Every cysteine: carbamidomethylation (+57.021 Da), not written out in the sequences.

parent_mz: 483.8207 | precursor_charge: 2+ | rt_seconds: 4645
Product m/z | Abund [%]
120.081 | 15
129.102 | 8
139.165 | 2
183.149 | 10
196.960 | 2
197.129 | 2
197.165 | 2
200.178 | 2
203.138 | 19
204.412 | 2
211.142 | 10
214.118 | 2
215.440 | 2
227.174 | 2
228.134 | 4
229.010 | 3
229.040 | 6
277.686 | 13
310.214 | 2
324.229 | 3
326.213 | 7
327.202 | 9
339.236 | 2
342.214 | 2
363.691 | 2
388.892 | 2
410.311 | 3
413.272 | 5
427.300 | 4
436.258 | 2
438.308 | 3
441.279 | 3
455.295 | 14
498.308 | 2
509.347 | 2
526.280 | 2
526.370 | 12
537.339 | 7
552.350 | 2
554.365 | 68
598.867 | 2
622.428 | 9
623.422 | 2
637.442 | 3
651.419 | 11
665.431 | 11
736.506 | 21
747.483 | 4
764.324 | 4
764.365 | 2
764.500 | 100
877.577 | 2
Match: KVNIVPLIA, probability 0.99
Modifications: none
Monoisotopic mass: 965.6274 Da
Mass error: -0.5 ppm
Intensity explained: 75%
Source protein: Septin-5 (SEPTIN5, Q99719)
Residues: 181-189
Species: Homo sapiens
Neutral mass: 965.627 Da
Order taken from the database: K1-N3
Fragment assignments:
203.138  y2
413.272  y4
342.214  b3
455.295  b4
554.365  b5
277.686  b5++
651.419  b6
326.213  b6++
764.500  b7
877.577  b8
211.142  b2-NH3
537.339  b5-NH3
747.483  b7-NH3
200.178  a2
427.300  a4
526.370  a5
623.422  a6
736.506  a7
197.129  VP internal
214.118  VN internal
227.174  LI internal
228.134  NI internal
310.214  IVP internal
324.229  PLI internal
327.202  VNI internal

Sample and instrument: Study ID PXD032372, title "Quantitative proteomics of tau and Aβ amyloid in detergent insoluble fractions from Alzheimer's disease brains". The sample material stems from Homo sapiens. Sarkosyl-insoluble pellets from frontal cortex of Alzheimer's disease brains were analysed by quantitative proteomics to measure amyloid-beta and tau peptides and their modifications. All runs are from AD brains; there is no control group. Conditions of this sample: material: frontal cortex; clinical group: Alzheimer's disease. Proteolysis: Lys-N. The peptide ions were fragmented by HCD; the mass spectrometer was Orbitrap Eclipse.